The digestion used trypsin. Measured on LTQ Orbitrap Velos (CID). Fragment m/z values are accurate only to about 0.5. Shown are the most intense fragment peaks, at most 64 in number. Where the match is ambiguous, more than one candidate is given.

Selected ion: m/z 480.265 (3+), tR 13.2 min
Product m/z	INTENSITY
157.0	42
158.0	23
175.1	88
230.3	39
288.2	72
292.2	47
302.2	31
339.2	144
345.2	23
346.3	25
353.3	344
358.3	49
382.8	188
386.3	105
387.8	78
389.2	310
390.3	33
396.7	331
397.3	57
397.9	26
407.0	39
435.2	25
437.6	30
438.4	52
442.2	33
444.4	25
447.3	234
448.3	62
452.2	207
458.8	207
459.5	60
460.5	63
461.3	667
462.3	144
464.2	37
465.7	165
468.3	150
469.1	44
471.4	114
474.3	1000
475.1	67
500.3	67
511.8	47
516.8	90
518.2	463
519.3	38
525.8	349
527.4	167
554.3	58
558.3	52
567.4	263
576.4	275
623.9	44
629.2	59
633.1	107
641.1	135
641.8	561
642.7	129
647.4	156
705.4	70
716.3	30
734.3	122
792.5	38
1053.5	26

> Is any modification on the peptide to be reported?
Yes, the following: a TMT 6/10/11-plex tag on the N-terminus.

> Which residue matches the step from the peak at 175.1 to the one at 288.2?
The residue matching the gap of 113.1 is leucine or isoleucine (L/I), residue mass 113.1.

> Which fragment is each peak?
175.1,y1
288.2,y2
353.3,b4++
358.3,a1
386.3,b1
389.2,y3
390.3,y3 isotope
396.7,b5++
452.2,b6-H2O++
461.3,b6++
474.3,parent-H2O+++
500.3,y4-H2O
516.8,b7-H2O++
518.2,y4
519.3,y4 isotope
525.8,b7++
527.4,y9++
567.4,b8-H2O++
576.4,b8++
633.1,b9++
647.4,y5
705.4,b4
716.3,y6-H2O
734.3,y6
792.5,b5
1053.5,y9

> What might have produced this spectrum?
1) (tmt)-RGVYSEETLR	0.90

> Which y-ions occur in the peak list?
y1, y2, y3, y4, y5, y6 and y9.

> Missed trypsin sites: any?
Cleavage did not occur after R1; the total is 1.

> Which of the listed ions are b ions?
b1, b4, b5, b6, b7, b8 and b9.